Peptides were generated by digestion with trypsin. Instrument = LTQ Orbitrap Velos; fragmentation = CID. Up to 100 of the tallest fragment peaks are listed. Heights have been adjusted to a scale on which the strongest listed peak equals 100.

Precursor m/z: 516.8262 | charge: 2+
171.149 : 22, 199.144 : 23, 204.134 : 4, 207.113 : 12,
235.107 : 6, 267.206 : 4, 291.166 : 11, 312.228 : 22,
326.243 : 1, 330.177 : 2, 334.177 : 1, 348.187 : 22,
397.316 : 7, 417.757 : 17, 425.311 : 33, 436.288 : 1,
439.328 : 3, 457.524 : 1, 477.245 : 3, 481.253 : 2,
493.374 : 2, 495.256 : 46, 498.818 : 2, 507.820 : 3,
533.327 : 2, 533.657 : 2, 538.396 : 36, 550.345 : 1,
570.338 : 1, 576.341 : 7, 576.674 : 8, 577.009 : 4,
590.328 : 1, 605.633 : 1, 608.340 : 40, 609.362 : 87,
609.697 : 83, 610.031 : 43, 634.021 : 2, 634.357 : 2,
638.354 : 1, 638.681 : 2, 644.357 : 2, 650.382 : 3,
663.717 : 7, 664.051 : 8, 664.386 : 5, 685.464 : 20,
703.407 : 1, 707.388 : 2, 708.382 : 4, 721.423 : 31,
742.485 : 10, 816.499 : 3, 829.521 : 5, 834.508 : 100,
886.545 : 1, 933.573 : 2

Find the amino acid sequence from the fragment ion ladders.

The neutral mass calculated from the precursor m/z 516.8262 and charge 2+ is 1031.638 Da.

The y series is read from the C-terminus and starts from water plus a proton (19.018):
y2 204.134: +185.116 = a gap that may be G + K (this step gives no order)
y3 291.166: +87.032 = S
y4 348.187: +57.021 = G
y5 495.256: +147.069 = F
y6 608.340: +113.084 = L/I
y7 721.423: +113.083 = L/I
y8 834.508: +113.085 = L/I
y9 933.573: +99.065 = V
From the last y ion to the intact peptide (MH+): 99.07 = V

b ions in order from the N-terminus, measured from a proton (1.007):
b2 199.144: +198.137 = a gap consistent with V + V
b3 312.228: +113.084 = L/I
b4 425.311: +113.083 = L/I
b5 538.396: +113.085 = L/I
b6 685.464: +147.068 = F
b7 742.485: +57.021 = G
b8 829.521: +87.036 = S
b9 886.545: +57.024 = G
Delta (MH+ - H2O - last b): 128.09 = K

Result: VVLLLFGSGK, 1031.638 Da (calculated). The steps do not tell L from I, so the letters chosen there are not shown by the ladders.

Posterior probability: 99%
Identified fragments:
a2+ 171.149
b2+ 199.144
y2+ 204.134
y3+ 291.166
b3+ 312.228
VLL internal 326.243
y4-H2O+ 330.177
y4+ 348.187
a4+ 397.316
y8++ 417.757
b4+ 425.311
VLLL internal 439.328
y5-H2O+ 477.245
y5+ 495.256
prec-H2O++ 507.820
b5+ 538.396
y6-H2O+ 590.328
y6+ 608.340
b6+ 685.464
y7-H2O+ 703.407
y7+ 721.423
b7+ 742.485
y8-H2O+ 816.499
b8+ 829.521
y8+ 834.508
b9+ 886.545
y9+ 933.573